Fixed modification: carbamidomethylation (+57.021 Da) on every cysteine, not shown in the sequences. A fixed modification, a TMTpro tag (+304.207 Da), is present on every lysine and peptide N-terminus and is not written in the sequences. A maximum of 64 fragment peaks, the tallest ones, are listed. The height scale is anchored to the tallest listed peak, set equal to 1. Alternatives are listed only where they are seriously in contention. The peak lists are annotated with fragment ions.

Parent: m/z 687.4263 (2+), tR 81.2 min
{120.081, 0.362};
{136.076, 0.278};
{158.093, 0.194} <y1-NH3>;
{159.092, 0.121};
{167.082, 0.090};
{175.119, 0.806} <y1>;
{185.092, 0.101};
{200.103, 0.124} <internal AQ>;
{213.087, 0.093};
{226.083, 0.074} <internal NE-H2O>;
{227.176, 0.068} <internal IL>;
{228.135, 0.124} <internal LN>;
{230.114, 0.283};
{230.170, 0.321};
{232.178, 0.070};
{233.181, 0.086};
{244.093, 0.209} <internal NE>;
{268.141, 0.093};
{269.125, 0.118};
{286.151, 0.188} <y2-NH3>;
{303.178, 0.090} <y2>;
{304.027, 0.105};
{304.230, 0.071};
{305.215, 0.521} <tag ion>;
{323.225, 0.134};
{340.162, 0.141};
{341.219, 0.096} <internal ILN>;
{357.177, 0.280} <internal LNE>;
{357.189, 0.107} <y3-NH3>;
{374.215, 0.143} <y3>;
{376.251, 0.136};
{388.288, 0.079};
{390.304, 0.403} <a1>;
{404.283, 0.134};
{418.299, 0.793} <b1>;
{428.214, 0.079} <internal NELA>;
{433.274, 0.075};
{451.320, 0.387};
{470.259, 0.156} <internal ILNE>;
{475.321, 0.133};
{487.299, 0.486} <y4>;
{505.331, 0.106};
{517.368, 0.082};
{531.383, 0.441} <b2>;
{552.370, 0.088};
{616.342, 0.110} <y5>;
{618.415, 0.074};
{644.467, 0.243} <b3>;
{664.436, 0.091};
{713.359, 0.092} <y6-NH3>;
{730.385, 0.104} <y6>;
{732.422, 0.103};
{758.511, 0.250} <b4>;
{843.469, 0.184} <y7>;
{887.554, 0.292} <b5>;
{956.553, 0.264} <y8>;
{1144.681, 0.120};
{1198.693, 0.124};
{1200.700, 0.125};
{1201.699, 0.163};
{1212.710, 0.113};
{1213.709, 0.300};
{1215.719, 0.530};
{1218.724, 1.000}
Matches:
1. IILNELAQR - confident
Chemical formula: C55[13C]7H109N15[15N]2O17 | Matched intensity: 52% | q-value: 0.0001 | From protein: UDP-glucuronosyltransferase 2B1 (Ugt2b1, P09875) | Position in protein: 41-49 | Order not shown by the fragments: none

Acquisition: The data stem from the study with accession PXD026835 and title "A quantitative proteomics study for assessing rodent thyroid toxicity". The sample originates from Rattus norvegicus. Male Wistar rats were fed the direct thyroid toxicant propylthiouracil or the indirect toxicant phenytoin at two doses for 2 or 4 weeks, or 4 weeks plus 2 weeks recovery, with vehicle-diet controls, to study thyroid toxicity by multi-omics. Liver and thyroid proteomes were measured in TMTpro 16-plex mixes, each combining treatment groups, controls and a pooled reference. The runs here are the two fractions of one liver TMT mix. Sample conditions: strain: Wistar (RjHan:WI), male; material: liver; fraction: 2. The proteins were cleaved with trypsin. The instrument in this experiment was Q Exactive HF; ions were fragmented by HCD.